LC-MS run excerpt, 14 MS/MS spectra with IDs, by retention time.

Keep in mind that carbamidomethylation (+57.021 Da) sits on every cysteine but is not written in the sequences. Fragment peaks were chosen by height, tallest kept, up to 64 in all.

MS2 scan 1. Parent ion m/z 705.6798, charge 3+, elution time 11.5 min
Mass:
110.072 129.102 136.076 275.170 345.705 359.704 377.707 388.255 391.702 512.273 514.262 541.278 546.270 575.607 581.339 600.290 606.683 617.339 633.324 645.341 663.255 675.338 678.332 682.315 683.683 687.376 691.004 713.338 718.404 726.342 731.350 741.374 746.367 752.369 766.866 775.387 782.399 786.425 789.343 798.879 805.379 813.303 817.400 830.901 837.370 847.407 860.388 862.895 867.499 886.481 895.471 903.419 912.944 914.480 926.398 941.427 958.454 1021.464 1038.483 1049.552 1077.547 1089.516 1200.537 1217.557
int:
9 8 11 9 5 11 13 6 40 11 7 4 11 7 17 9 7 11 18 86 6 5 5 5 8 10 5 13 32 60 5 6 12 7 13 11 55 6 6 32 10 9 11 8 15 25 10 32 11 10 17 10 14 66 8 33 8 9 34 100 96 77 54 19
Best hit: YQGIRPAAGYPSQPDHTEK, probability 90%
Assigned peaks: immonium H at 110.072, y1-H2O+ at 129.102, immonium Y at 136.076, y4+ at 514.262, y6+ at 726.342, b7+ at 786.425, y7-NH3+ at 837.370, b9+ at 914.480, y8+ at 941.427, y9-NH3+ at 1021.464, y9+ at 1038.483, a10+ at 1049.552, b10+ at 1077.547

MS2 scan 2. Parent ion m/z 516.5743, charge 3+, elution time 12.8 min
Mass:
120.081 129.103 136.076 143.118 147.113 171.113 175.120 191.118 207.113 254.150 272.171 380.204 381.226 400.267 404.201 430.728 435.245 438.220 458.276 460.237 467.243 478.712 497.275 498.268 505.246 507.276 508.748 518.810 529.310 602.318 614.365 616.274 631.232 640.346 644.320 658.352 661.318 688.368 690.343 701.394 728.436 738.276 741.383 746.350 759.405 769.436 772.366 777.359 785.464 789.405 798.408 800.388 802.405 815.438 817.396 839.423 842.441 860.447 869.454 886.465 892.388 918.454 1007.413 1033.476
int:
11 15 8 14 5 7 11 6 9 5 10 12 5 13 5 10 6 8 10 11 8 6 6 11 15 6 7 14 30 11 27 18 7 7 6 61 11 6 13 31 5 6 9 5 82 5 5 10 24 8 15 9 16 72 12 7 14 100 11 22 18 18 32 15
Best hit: EGLQLDDDEEEKK, probability 90%
Assigned peaks: y1-H2O+ at 129.103, y1+ at 147.113, y10-NH3++ at 616.274, y5-H2O+ at 644.320, y6+ at 777.359, y7+ at 892.388, y8+ at 1007.413

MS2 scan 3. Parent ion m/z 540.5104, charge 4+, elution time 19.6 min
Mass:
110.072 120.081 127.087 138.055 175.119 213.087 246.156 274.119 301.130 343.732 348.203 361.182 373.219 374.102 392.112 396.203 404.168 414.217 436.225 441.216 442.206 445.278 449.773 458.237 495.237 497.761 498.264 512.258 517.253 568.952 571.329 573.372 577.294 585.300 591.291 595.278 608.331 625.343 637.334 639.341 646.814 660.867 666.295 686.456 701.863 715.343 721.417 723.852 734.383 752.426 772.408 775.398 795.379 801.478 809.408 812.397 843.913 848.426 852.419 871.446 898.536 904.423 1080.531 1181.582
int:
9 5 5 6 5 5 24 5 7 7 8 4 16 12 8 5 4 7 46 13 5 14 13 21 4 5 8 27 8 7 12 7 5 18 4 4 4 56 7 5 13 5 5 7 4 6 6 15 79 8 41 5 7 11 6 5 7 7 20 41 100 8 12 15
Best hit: GPDWSGLHQTGNHFLAHER, probability 99%
Assigned peaks: immonium H at 110.072, immonium F at 120.081, a2+ at 127.087, y1+ at 175.119, y3+ at 441.216, y4-NH3+ at 495.237, y4+ at 512.258, y10++ at 591.291, y5+ at 625.343, y11-NH3++ at 646.814, y12-NH3++ at 715.343, y12++ at 723.852, y6+ at 772.408, y15-NH3++ at 843.913, y15++ at 852.419, y9+ at 1080.531, y10+ at 1181.582

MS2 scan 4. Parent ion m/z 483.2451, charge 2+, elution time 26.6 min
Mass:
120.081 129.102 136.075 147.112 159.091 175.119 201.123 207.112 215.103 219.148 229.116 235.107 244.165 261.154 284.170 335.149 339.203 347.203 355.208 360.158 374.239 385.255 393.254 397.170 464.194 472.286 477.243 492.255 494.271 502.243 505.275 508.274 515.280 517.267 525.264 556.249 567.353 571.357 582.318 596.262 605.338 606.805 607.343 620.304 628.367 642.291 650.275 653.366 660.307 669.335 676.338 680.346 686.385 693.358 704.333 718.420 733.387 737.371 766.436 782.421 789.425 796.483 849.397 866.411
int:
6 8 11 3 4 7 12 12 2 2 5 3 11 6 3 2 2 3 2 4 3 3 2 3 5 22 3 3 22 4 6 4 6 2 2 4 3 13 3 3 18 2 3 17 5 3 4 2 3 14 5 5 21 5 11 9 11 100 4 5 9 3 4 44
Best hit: VEGWFTAR, probability 99%
Assigned peaks: immonium F at 120.081, immonium W at 159.091, y1+ at 175.119, a2+ at 201.123, b2+ at 229.116, y3+ at 347.203, y4-NH3+ at 477.243, y4+ at 494.271, y5+ at 680.346, y6+ at 737.371, y7+ at 866.411

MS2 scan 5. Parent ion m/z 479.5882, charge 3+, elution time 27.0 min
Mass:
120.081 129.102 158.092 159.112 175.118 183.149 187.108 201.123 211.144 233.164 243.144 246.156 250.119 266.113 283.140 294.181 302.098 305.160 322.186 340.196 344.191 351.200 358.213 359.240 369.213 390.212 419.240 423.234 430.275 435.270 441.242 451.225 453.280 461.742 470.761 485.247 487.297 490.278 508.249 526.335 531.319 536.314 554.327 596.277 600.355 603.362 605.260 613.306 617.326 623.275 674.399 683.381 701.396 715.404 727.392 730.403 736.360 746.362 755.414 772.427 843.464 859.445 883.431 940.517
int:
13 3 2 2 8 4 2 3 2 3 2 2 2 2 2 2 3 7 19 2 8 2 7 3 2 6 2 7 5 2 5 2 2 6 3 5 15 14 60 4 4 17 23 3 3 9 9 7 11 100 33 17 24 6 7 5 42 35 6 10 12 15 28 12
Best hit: KNTPIFIDGEFR, probability 99%
Assigned peaks: immonium F at 120.081, y1-NH3+ at 158.092, y1+ at 175.118, int(PI-CO) at 183.149, int(PI) at 211.144, b2+ at 243.144, int(DGE) at 302.098, y2-NH3+ at 305.160, y2+ at 322.186, b3+ at 344.191, b6++ at 351.200, int(PIF) at 358.213, b4-H2O+ at 423.234, b4+ at 441.242, y3+ at 451.225, y4+ at 508.249, a5+ at 526.335, b5-H2O+ at 536.314, b5+ at 554.327, y5-H2O+ at 605.260, y5+ at 623.275, b6-H2O+ at 683.381, b6+ at 701.396, y6+ at 736.360, y7+ at 883.431

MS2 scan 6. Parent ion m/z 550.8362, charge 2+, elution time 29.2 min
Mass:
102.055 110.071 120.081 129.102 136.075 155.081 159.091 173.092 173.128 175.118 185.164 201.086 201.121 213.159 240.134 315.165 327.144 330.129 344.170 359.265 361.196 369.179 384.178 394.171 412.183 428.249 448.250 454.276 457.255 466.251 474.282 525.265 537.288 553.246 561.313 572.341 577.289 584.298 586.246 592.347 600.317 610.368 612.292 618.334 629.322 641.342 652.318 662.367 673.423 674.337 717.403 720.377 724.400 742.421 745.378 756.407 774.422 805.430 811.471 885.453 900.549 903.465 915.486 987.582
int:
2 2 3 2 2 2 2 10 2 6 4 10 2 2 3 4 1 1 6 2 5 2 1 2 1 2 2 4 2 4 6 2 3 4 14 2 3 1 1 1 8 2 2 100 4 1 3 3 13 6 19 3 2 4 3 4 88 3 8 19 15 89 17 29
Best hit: ISGGISNILVK, probability 90%
Assigned peaks: y1-H2O+ at 129.102, a2+ at 173.128, b2+ at 201.121, b3-H2O+ at 240.134, b4+ at 315.165, y3+ at 359.265, b5+ at 428.249, b7-NH3+ at 612.292, b7+ at 629.322, y6+ at 673.423, b8-H2O+ at 724.400, y9+ at 900.549, y10+ at 987.582

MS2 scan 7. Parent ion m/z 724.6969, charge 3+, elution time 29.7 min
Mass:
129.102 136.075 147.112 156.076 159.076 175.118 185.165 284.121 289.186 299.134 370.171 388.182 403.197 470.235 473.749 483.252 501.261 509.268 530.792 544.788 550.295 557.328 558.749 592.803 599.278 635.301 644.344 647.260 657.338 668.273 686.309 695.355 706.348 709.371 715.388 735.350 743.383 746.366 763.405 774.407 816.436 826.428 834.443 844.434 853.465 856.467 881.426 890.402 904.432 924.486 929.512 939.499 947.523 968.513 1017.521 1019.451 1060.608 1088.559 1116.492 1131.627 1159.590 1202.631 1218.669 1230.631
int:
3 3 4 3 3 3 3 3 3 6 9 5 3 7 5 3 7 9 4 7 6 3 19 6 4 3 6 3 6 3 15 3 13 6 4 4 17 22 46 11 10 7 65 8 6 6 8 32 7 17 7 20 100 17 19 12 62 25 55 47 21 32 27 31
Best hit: LVTDKGEITVPEGFSEGSGIH, probability 99%
Assigned peaks: y1+ at 156.076, a2+ at 185.165, int(PEG) at 284.121, y5+ at 470.235, b5+ at 557.328, y11++ at 558.749, y6+ at 599.278, y7+ at 686.309, y14-H2O++ at 706.348, b8+ at 856.467, y9+ at 890.402, y11+ at 1116.492

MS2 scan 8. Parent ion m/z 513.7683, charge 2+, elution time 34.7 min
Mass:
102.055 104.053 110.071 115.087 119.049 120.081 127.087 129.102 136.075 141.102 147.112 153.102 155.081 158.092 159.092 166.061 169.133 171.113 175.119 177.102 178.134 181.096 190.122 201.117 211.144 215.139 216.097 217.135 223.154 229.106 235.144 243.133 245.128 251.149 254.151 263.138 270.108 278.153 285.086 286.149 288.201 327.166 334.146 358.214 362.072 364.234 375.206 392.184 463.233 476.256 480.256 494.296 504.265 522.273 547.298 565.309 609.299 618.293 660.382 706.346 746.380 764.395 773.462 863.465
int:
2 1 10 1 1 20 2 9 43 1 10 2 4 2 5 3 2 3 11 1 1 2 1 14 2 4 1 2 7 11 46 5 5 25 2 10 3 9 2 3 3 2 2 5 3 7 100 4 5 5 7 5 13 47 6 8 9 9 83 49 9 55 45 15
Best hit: YVEIFPMK, probability 99%
Assigned peaks: immonium E at 102.055, immonium M at 104.053, immonium F at 120.081, y1-H2O+ at 129.102, immonium Y at 136.075, y1+ at 147.112, int(EI-CO) at 215.139, a2+ at 235.144, int(EI) at 243.133, b2-H2O+ at 245.128, b2+ at 263.138, y2+ at 278.153, int(IFP) at 358.214, y3+ at 375.206, b3+ at 392.184, y4-H2O+ at 504.265, y4+ at 522.273, y6-H2O+ at 746.380, y6+ at 764.395, y7+ at 863.465

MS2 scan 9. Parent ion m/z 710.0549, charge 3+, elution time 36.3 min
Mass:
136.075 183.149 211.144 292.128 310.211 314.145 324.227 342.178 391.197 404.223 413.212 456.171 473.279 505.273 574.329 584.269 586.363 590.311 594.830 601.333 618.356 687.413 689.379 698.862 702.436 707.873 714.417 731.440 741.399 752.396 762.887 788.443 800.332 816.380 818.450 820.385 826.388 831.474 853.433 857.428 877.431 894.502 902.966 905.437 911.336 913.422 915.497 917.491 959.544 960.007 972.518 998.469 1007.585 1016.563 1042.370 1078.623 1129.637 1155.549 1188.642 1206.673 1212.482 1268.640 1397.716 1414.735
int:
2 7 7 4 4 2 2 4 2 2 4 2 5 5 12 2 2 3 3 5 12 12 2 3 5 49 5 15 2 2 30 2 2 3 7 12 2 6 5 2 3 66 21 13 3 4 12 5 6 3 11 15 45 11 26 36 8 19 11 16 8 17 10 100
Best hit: LPIVYQPENDKESLELIK, probability 90%
Assigned peaks: immonium Y at 136.075, a2+ at 183.149, b2+ at 211.144, int(PIV) at 310.211, b3+ at 324.227, int(VYQ) at 391.197, int(PEND) at 456.171, int(PENDK) at 584.269, b5+ at 586.363, y10++ at 594.830, int(PIVYQ) at 601.333, y12-H2O++ at 698.862, y6+ at 702.436, y12++ at 707.873, b6+ at 714.417, y7+ at 831.474, y14++ at 853.433, y15++ at 902.966, y10+ at 1188.642, y12-NH3+ at 1397.716, y12+ at 1414.735

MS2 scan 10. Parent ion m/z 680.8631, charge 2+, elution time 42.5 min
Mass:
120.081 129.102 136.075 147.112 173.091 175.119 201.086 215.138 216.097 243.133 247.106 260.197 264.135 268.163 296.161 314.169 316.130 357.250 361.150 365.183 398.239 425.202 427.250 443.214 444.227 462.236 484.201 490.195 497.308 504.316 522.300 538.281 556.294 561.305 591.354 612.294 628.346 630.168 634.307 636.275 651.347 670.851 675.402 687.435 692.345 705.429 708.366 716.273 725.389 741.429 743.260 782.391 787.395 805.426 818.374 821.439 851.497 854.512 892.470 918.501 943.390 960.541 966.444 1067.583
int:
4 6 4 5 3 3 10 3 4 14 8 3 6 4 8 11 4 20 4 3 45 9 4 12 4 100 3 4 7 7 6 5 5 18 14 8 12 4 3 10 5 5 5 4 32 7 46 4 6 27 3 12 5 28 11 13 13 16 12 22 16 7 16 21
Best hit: EALELLMVPM(ox)AK, probability 99%
Assigned peaks: y1-H2O+ at 129.102, y1+ at 147.112, a2+ at 173.091, b2+ at 201.086, b3-H2O+ at 296.161, b3+ at 314.169, int(PM(ox)A) at 316.130, y3+ at 365.183, y4-CH4SO+ at 398.239, b4-H2O+ at 425.202, int(ALEL) at 427.250, b4+ at 443.214, y4-H2O+ at 444.227, y4+ at 462.236, y5-CH4SO+ at 497.308, b5-H2O+ at 538.281, b5+ at 556.294, y5+ at 561.305, y6-CH4SO+ at 628.346, y6+ at 692.345, y7-CH4SO+ at 741.429, y7+ at 805.426, y8-CH4SO+ at 854.512, y8+ at 918.501

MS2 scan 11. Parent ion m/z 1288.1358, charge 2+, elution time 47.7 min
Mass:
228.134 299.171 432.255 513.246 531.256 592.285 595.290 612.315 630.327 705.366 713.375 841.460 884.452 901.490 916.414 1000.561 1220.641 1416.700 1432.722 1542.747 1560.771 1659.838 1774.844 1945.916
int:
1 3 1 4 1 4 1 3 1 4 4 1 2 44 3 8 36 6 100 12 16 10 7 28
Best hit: NIAMTVGNDVQPDGYVPVICGLSR, probability 99%
Assigned peaks: b2+ at 228.134, b3+ at 299.171, y4+ at 432.255, b5-H2O+ at 513.246, b5+ at 531.256, y5+ at 592.285, b6-H2O+ at 612.315, b6+ at 630.327, y6+ at 705.366, y8+ at 901.490, b9+ at 916.414, y9+ at 1000.561, y11+ at 1220.641, y13+ at 1432.722, y14+ at 1560.771, y15+ at 1659.838, y18+ at 1945.916

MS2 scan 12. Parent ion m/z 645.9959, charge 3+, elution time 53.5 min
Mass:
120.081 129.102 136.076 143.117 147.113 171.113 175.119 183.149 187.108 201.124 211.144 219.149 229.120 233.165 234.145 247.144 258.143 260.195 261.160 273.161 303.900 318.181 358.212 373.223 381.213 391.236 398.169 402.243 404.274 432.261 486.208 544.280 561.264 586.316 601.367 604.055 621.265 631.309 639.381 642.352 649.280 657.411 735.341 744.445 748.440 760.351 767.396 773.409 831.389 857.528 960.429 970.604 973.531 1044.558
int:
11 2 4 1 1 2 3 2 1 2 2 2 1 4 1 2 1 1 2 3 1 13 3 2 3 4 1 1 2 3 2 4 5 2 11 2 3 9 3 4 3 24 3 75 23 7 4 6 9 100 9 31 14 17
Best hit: KYVPLFVEEAESYFSK, probability 99%
Assigned peaks: immonium F at 120.081, y1-H2O+ at 129.102, immonium Y at 136.076, y1+ at 147.113, y2+ at 234.145, int(PLF) at 358.212, b3-H2O+ at 373.223, y3+ at 381.213, b3+ at 391.236, int(SYF) at 398.169, y4+ at 544.280, b5+ at 601.367, y5+ at 631.309, b6+ at 748.440, y6+ at 760.351, y7+ at 831.389, y8+ at 960.429

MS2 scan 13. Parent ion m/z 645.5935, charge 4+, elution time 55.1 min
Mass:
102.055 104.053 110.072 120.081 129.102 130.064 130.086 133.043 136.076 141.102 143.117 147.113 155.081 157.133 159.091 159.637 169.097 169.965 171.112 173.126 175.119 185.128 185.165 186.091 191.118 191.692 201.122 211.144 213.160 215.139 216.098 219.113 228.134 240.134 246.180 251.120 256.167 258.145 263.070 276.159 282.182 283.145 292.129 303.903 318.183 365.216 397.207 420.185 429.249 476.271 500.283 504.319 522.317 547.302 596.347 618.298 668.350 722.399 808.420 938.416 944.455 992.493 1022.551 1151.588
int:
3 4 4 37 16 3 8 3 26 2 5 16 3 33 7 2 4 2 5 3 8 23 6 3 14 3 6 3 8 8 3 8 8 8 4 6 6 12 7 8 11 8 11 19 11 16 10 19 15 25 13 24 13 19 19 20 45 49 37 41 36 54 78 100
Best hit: ALAFYQQLKDHLETLNFASLEK, probability 90%
Assigned peaks: immonium E at 102.055, immonium H at 110.072, immonium F at 120.081, y1-H2O+ at 129.102, y1-NH3+ at 130.086, immonium Y at 136.076, y1+ at 147.113, a2+ at 157.133, b2+ at 185.128, int(AF-CO) at 191.118, int(SL) at 201.122, int(TL) at 215.139, int(AF) at 219.113, int(LN) at 228.134, b3+ at 256.167, y2-H2O+ at 258.145, int(YQ) at 292.129, int(YQQ) at 420.185, y4+ at 476.271, y7+ at 808.420, y9+ at 1022.551, y10+ at 1151.588

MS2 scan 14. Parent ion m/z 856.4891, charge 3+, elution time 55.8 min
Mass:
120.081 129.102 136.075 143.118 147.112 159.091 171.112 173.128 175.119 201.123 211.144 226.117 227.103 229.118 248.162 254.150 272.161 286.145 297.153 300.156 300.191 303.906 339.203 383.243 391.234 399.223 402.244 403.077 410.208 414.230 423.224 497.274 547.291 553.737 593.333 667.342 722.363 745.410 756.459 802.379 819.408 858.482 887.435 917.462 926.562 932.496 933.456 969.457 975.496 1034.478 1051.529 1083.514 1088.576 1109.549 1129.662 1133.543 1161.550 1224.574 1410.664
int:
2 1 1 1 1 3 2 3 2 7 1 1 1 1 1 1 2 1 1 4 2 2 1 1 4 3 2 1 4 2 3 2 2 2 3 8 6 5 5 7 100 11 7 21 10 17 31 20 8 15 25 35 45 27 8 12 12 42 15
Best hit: VATAATKLGLPELTLGVLPGFGGTQR, probability 90%
Assigned peaks: immonium F at 120.081, a2+ at 143.118, b2+ at 171.112, y1+ at 175.119, b3-H2O+ at 254.150, b3+ at 272.161, y2-NH3+ at 286.145, y8++ at 410.208, b5+ at 414.230, b6-H2O+ at 497.274, y7+ at 722.363, b8+ at 756.459, y8-NH3+ at 802.379, y8+ at 819.408, b10+ at 926.562, y9+ at 932.496, y11+ at 1088.576

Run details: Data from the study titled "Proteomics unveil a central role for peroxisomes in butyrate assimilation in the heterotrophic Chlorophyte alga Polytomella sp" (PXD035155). The sample under study is from Polytomella sp. SAG 198.80. Sample details: strain: SAG 198.80; material: cells; medium: HBP medium with butyrate (1 gC/L); time: exponential growth phase. Proteolysis was carried out with trypsin. The experiment used Q Exactive HF as its mass spectrometer.